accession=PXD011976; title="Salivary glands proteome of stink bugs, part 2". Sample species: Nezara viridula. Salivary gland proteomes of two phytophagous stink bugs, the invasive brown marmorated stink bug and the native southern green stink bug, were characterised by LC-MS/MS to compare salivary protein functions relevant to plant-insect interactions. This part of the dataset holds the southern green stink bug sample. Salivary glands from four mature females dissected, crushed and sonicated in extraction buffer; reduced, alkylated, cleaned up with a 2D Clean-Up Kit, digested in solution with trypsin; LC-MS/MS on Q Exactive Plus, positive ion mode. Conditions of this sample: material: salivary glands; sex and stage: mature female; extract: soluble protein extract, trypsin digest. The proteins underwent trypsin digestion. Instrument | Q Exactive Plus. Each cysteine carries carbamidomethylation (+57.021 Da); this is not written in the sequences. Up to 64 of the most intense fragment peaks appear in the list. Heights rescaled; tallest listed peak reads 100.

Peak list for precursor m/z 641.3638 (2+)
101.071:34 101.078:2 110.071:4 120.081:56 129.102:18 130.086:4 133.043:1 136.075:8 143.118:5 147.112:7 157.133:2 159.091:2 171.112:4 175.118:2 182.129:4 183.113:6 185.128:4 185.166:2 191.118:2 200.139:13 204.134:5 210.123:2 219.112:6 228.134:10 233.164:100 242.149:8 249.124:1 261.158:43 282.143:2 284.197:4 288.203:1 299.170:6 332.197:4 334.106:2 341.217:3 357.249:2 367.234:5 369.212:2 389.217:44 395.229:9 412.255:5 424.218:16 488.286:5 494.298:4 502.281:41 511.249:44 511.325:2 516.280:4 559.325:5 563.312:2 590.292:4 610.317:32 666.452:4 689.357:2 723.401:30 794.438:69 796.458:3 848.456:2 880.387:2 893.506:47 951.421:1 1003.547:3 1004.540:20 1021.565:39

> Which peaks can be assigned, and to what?
101.071 [Imm-Q] | 120.081 [Imm-F] | 129.102 [y1-H2O] | 130.086 [y1-NH3] | 136.075 [Imm-Y] | 143.118 [int VA-CO] | 147.112 [y1] | 157.133 [int AL-CO] | 171.112 [int VA] | 185.128 [int AL] | 200.139 [int QV-CO] | 204.134 [y2] | 228.134 [int QV] | 233.164 [a2] | 242.149 [int IQ] | 261.158 [b2] | 284.197 [int VAL] | 299.170 [int QVA] | 341.217 [int IQV] | 389.217 [b3] | 412.255 [int IQVA] | 424.218 [y4] | 488.286 [b4] | 502.281 [y10-H2O++] | 511.249 [y5] | 559.325 [b5] | 610.317 [y6] | 723.401 [y7] | 794.438 [y8] | 893.506 [y9] | 1004.540 [b9-NH3] | 1021.565 [b9]

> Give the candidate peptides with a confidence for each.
{"FIQVALVSYGGK": "firm"}

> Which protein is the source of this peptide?
limulus clotting factor C (NEZAVI_LOCUS6137, A0A9P0H5S6), residues 275 to 286.

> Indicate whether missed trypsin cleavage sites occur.
Zero.

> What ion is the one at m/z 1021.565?
That peak, m/z 1021.565, is b9: the first 9 residues (FIQVALVSY), charge 1+.

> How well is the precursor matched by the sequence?
Calc. m/z 641.3637, error +0.1 ppm.